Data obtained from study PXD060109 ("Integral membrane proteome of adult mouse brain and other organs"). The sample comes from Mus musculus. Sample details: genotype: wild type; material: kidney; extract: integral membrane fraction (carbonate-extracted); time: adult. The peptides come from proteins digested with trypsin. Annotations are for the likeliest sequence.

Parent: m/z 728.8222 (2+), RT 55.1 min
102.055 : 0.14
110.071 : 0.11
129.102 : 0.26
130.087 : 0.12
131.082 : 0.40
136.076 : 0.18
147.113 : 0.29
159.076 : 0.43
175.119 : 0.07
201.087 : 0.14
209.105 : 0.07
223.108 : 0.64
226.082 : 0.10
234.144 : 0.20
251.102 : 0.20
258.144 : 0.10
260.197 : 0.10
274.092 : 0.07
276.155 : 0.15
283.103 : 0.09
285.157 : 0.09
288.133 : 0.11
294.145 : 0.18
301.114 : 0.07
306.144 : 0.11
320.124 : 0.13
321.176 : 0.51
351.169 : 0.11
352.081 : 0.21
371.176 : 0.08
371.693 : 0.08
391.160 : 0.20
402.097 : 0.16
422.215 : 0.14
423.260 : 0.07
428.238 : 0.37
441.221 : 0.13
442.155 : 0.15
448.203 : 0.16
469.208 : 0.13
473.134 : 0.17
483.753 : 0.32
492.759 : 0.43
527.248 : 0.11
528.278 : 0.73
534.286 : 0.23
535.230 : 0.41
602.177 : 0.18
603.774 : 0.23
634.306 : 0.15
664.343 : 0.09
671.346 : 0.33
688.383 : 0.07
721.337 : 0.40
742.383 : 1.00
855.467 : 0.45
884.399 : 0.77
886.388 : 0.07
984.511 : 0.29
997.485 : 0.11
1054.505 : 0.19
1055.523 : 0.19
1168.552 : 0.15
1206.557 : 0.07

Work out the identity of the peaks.
102.055	E immonium
110.071	H immonium
129.102	y1-18
130.087	y1-17
136.076	Y immonium
147.113	y1
201.087	int. AE
209.105	int. AH
223.108	a2
234.144	y2
251.102	b2
321.176	y3
352.081	int. C(+47.98)AE
371.693	y7^2
402.097	b3
422.215	int. AHNV
428.238	y8^2
473.134	b4
483.753	y9-18^2
492.759	y9^2
528.278	y10^2
534.286	y5
602.177	b5
603.774	y11^2
671.346	y6
742.383	y7
855.467	y8
984.511	y9

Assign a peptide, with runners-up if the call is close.
1) SYC(+47.98)AEIAHNVSSK - high

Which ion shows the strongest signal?
m/z 742.383 is assigned as y7, that is, the last 7 residues (AHNVSSK), charge 1+.

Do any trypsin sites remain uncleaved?
No.

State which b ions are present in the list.
b2, b3, b4 and b5.

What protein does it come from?
Large ribosomal subunit protein eL32 (Rpl32, P62911), residues 94 to 106.